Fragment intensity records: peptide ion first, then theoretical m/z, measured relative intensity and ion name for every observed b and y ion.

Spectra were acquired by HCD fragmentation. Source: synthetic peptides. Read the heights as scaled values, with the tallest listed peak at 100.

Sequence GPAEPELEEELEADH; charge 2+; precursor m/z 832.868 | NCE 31
1310.575,100.0 <y11> | 226.119,98.0 <b3>
156.077,78.0 <y1> | 355.161,67.0 <b4>
155.081,60.0 <b2> | 655.791,33.0 <y11++>
971.395,22.0 <y8> | 1084.479,21.0 <y9>
842.353,20.0 <y7> | 342.141,17.0 <y3>
584.267,17.0 <y5> | 271.104,16.0 <y2>
471.183,15.0 <y4> | 713.310,14.0 <y6>
1213.522,8.0 <y10> | 1510.654,6.0 <y13>
581.257,5.0 <b6> | 1439.617,5.0 <y12>
452.214,4.0 <b5> | 804.357,4.0 <y14++>
694.341,3.0 <b7> | 952.426,2.0 <b9>
1081.468,2.0 <b10>

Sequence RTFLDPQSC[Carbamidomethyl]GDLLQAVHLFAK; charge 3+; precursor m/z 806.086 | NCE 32
633.336,100.0 <b5> | 913.525,28.0 <y8>
1277.558,27.0 <b11> | 858.447,24.0 <b7>
785.467,23.0 <y7> | 615.361,21.0 <y5>
1026.609,19.0 <y9> | 518.309,15.0 <b4>
365.218,12.0 <y3> | 714.430,11.0 <y6>
945.479,11.0 <b8> | 1390.642,11.0 <b12>
478.302,10.0 <y4> | 639.283,10.0 <b11++>
147.113,9.0 <y1> | 218.150,9.0 <y2>
695.825,8.0 <b12++> | 730.388,7.0 <b6>
892.462,7.0 <y16++> | 1311.742,7.0 <y12>
851.914,6.0 <b15++> | 473.243,5.0 <b8++>
969.978,5.0 <b17++> | 1139.693,5.0 <y10>
405.224,4.0 <b3> | 429.727,4.0 <b7++>
513.808,4.0 <y9++> | 1503.726,4.0 <b13>
1558.805,4.0 <y14> | 457.266,3.0 <y8++>
553.258,3.0 <b9++> | 570.350,3.0 <y10++>
736.390,3.0 <y13++> | 752.367,3.0 <b13++>
1254.720,3.0 <y11> | 1471.773,3.0 <y13>
581.769,2.0 <b10++> | 779.906,2.0 <y14++>
1105.510,2.0 <b9> | 1135.573,2.0 <b20++>
1162.531,2.0 <b10> | 357.719,1.0 <y6++>
393.237,1.0 <y7++>

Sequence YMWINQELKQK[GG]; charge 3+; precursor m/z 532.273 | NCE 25
650.854,100.0 <y9++> | 295.111,29.0 <b2>
630.393,26.0 <y4> | 1001.537,22.0 <y7>
517.309,18.0 <y3> | 557.814,17.0 <y8++>
716.374,17.0 <y10++> | 501.272,16.0 <y7++>
481.190,15.0 <b3> | 261.156,14.0 <y1>
759.436,14.0 <y5> | 887.495,8.0 <y6>
389.214,7.0 <y2> | 444.251,6.0 <y6++>
1114.621,4.0 <y8> | 965.419,3.0 <b7>
315.700,2.0 <y4++>

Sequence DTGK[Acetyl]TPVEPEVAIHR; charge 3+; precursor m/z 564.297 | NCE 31
821.463,100.0 <y7> | 411.235,51.0 <y7++>
573.817,43.0 <y10++> | 624.341,30.0 <y11++>
496.299,28.0 <y4> | 950.505,28.0 <y8>
595.367,26.0 <y5> | 1146.627,14.0 <y10>
545.257,13.0 <b5> | 724.410,13.0 <y6>
425.262,12.0 <y3> | 217.082,10.0 <b2>
444.209,10.0 <b4> | 312.178,9.0 <y2>
175.119,8.0 <y1> | 1049.574,8.0 <y9>
475.756,5.0 <y8++> | 870.420,4.0 <b8>
525.291,3.0 <y9++> | 741.378,3.0 <b7>
642.309,2.0 <b6> | 1247.674,2.0 <y11>
248.653,1.0 <y4++> | 737.904,1.0 <y13++>

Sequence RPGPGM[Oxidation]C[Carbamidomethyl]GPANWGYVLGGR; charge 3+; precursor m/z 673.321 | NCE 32
721.399,100.0 <y7> | 501.314,38.0 <y5>
402.246,35.0 <y4> | 907.478,33.0 <y8>
664.378,29.0 <y6> | 829.344,23.0 <b8>
254.161,22.0 <b2> | 289.162,22.0 <y3>
415.176,21.0 <b8++> | 1021.521,20.0 <y9>
499.221,16.0 <b10++> | 1111.477,15.0 <b11>
556.242,14.0 <b11++> | 463.702,13.0 <b9++>
649.282,10.0 <b12++> | 677.793,10.0 <b13++>
997.434,10.0 <b10> | 175.119,9.0 <y1>
612.292,8.0 <b6> | 1092.558,6.0 <y10>
1189.611,6.0 <y11> | 465.257,5.0 <b5>
772.323,4.0 <b7> | 311.183,3.0 <b3>
386.665,3.0 <b7++> | 759.324,3.0 <b14++>
232.140,2.0 <y2> | 306.650,2.0 <b6++>
808.858,2.0 <b15++> | 1246.633,2.0 <y12>
1354.578,2.0 <b13> | 882.901,1.0 <y17++>

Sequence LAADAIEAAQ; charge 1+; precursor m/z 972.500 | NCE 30
442.230,100.0 <b5> | 371.193,64.0 <b4>
684.356,29.0 <b7> | 218.114,23.0 <y2>
755.393,23.0 <b8> | 185.128,19.0 <b2>
555.314,18.0 <b6> | 147.076,17.0 <y1>
256.166,12.0 <b3>